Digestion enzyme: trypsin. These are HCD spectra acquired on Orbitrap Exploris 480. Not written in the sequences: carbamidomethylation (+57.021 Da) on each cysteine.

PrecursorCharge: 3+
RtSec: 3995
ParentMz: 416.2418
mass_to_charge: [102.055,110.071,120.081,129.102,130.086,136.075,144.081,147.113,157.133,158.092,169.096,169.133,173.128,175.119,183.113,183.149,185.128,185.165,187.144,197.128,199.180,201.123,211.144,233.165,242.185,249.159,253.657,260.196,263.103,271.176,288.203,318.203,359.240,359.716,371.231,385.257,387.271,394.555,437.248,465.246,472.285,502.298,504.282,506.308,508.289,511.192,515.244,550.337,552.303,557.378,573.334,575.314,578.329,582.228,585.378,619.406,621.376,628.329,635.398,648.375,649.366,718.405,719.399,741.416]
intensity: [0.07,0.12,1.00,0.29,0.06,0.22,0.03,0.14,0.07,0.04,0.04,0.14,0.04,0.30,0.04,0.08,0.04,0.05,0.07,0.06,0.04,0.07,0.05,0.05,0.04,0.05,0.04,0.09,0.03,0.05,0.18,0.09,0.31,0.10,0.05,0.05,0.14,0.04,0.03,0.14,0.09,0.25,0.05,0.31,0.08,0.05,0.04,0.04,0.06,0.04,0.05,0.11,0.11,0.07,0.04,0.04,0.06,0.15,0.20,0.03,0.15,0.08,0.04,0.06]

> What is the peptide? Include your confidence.
IKEAADLFALR (prob. 99%)

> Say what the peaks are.
102.055: immonium E, 120.081: immonium F, 158.092: y1-NH3, 175.119: y1, 242.185: b2, 253.657: y4 2+, 271.176: y2-NH3, 288.203: y2, 359.240: y3, 371.231: b3, 506.308: y4, 628.329: b6, 741.416: b7